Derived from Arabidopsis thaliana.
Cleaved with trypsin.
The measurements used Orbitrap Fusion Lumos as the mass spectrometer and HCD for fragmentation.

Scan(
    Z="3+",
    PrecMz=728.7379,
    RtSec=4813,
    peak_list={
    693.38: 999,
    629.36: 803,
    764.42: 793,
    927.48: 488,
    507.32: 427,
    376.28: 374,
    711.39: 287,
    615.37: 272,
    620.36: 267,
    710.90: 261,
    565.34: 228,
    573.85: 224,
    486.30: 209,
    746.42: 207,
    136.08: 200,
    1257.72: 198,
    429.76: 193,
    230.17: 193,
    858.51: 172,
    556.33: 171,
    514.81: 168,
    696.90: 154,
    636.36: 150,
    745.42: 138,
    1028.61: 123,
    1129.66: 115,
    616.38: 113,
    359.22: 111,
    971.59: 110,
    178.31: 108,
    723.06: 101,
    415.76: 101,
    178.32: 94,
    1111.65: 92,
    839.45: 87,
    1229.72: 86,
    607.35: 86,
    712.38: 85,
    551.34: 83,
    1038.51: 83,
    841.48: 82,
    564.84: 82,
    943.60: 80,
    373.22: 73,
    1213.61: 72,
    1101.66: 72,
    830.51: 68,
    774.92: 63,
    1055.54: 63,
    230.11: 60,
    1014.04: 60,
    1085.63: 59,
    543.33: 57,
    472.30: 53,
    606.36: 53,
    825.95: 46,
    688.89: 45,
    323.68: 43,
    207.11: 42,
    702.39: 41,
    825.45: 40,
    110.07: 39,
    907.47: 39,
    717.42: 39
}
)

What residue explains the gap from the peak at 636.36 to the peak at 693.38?
The residue matching the gap of 57.02 is glycine (G), residue mass 57.02.

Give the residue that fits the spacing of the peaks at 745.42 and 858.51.
Spacing 113.09 -> leucine or isoleucine (L/I), residue mass 113.08.

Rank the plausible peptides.
* (+229.16)-REMVILGTQYAGEMK(+229.16) (confident, 99%)

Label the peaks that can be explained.
immonium Y = 136.08 | internal-TQ = 230.11 | whole tag = 230.17 | b3 2+ = 323.68 | b4 2+ = 373.22 | y1 = 376.28 | b5 2+ = 429.76 | b6 2+ = 486.30 | y2 = 507.32 | b7 2+ = 514.81 | b8-H2O 2+ = 556.33 | b8 2+ = 565.34 | b9-H2O 2+ = 620.36 | b9 2+ = 629.36 | y3 = 636.36 | y4 = 693.38 | b10-NH3 2+ = 702.39 | b10 2+ = 710.90 | y11-H2O 2+ = 711.39 | precursor-NH3 3+ = 723.06 | b4 = 745.42 | b11 2+ = 746.42 | y5 = 764.42 | b12 2+ = 774.92 | a5 = 830.51 | b13 2+ = 839.45 | b5-NH3 = 841.48 | b5 = 858.51 | y6 = 927.48 | a6 = 943.60 | b6 = 971.59 | b7 = 1028.61 | y7-NH3 = 1038.51 | y7 = 1055.54 | a8 = 1101.66 | b8-H2O = 1111.65 | b8 = 1129.66 | y9 = 1213.61 | a9 = 1229.72 | b9 = 1257.72

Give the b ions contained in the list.
b3, b4, b5, b6, b7, b8, b9, b10, b11, b12 and b13.

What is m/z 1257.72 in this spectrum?
The ion at m/z 1257.72 is b9, corresponding to the first 9 residues (REMVILGTQ), charge 1+.

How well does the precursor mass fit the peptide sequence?
The calculated value is m/z 728.7356, and the resulting error is +3.2 ppm.

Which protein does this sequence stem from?
Phosphoenolpyruvate carboxykinase (ATP) 1 (PCK1, Q9T074), residues 319 to 333 (shared; other genes: 8).